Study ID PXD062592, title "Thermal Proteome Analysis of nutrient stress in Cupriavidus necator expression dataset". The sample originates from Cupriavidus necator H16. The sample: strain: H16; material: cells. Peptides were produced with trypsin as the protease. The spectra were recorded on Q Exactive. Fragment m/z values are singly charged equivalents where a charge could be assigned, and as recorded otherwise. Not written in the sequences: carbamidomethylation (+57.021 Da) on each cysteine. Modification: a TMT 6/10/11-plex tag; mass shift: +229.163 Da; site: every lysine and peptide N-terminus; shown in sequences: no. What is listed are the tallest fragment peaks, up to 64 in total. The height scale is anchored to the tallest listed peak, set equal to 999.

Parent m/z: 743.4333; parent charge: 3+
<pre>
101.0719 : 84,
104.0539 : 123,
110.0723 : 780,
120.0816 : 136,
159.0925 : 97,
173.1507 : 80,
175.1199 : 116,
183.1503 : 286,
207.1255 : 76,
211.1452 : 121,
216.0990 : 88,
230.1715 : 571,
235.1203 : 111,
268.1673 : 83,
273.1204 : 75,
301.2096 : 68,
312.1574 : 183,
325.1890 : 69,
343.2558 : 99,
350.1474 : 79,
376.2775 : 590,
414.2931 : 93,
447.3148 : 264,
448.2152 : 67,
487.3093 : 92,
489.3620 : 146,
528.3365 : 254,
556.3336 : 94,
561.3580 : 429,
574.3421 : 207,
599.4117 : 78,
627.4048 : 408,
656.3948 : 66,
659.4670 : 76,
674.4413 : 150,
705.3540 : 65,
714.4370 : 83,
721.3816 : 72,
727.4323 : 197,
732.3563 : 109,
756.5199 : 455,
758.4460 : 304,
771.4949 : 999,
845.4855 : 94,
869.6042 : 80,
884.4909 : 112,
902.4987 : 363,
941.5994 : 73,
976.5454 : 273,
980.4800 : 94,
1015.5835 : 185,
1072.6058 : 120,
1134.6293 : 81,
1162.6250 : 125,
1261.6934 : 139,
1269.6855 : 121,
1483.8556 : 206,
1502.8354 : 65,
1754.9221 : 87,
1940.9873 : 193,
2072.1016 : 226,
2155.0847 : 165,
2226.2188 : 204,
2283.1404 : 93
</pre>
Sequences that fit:
1. LANVMSGLGNTGLPLNAK | 99%
Chemical formula: C92[13C]8H172N24[15N]2O28S
Calculated mass: 2227.2764 Da
Mass error: +0.7 ppm
Explained intensity: 52%
Bond coverage: 15 of 17
Protein: Peptidase (H16_A3007, Q0K7D9)
Position in protein: 72-89
Organism: Cupriavidus necator
Observed mass: 2227.278 Da
Residues the ladder does not order: N10-T11, G12-L13
Labelled peaks: y1 at 376.2775; y2 at 447.3148; y3 at 561.3580; y4 at 674.4413; y5 at 771.4949; y7 at 941.5994; b1 at 343.2558; b2 at 414.2931; b3 at 528.3365; b4 at 627.4048; b5 at 758.4460; b6 at 845.4855; b7 at 902.4987; b8 at 1015.5835; b9 at 1072.6058; b7-H2O at 884.4909; b11-H2O at 1269.6855; a4 at 599.4117; internal-LP-CO at 183.1503; internal-LP at 211.1452; internal-NT at 216.0990; internal-GLP at 268.1673; internal-GNT at 273.1204; internal-PLN at 325.1890; imm M at 104.0539; tag ion at 230.1715